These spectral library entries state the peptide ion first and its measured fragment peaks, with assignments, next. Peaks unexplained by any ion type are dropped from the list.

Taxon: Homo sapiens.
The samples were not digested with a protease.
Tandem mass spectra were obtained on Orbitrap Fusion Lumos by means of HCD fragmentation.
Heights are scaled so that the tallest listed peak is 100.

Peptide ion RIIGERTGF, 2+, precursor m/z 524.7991
120.081 <12>[imm(F)] 166.086 <11>[y1] 223.108 <11>[y2] 363.225 <17>[b6++] 383.277 <6>[b3] 480.258 <10>[y4] 515.795 <12>[precursor-H2O++] 516.286 <100>[precursor-NH3++]
569.342 <13>[b5] 666.322 <12>[y6] 708.415 <13>[b6-NH3] 779.405 <21>[y7] 809.464 <10>[b7-NH3] 866.485 <11>[b8-NH3] 892.490 <28>[y8]
Chance of being right: 0.99

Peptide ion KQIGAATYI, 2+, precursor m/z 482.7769
132.102 <36>[y1] 136.076 <100>[imm(Y)] 237.123 <11>[internal TY-CO] 242.150 <5>[internal QI] 265.118 <6>[internal TY] 295.165 <30>[y2] 326.692 <5>[b7-H2O++] 370.245 <7>[b3]
498.304 <11>[b5] 569.341 <19>[b6] 642.396 <4>[a7] 652.378 <47>[b7-H2O] 670.389 <52>[b7] 805.456 <5>[a8] 815.441 <11>[b8-H2O] 833.451 <28>[b8]
Chance of being right: 0.99

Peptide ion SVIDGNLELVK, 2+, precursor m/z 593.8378
129.102 <6>[y1-H2O] 147.113 <8>[y1] 159.113 <100>[a2] 187.108 <43>[b2] 201.123 <6>[internal ID-CO] 229.118 <9>[internal ID] 229.155 <2>[y2-NH3] 246.181 <5>[y2]
287.098 <2>[internal DGN] 300.192 <3>[b3] 359.266 <7>[y3] 400.183 <4>[internal IDGN] 488.308 <7>[y4] 500.788 <4>[y9++] 601.393 <6>[y5] 715.436 <4>[y6]
772.457 <43>[y7] 869.478 <4>[y8-H2O] 870.462 <3>[y8-NH3] 887.484 <96>[y8] 983.549 <3>[y9-NH3] 1000.567 <88>[y9]
Chance of being right: 0.99

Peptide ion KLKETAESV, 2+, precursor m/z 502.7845
118.086 <33>[y1] 173.092 <10>[internal TA] 187.108 <12>[y2-H2O] 205.118 <100>[y2] 242.186 <11>[b2] 316.151 <9>[y3-H2O] 400.729 <21>[b7++] 435.240 <21>[b8-H2O++]
444.245 <38>[b8++] 481.313 <8>[b4-H2O] 493.779 <40>[precursor-H2O++] 494.274 <29>[precursor-NH3++] 600.374 <8>[b5] 671.407 <19>[b6] 763.381 <20>[y7] 782.445 <14>[b7-H2O]
783.430 <10>[b7-NH3] 800.451 <95>[b7] 869.476 <12>[b8-H2O] 876.465 <24>[y8] 887.482 <41>[b8]
Chance of being right: 0.99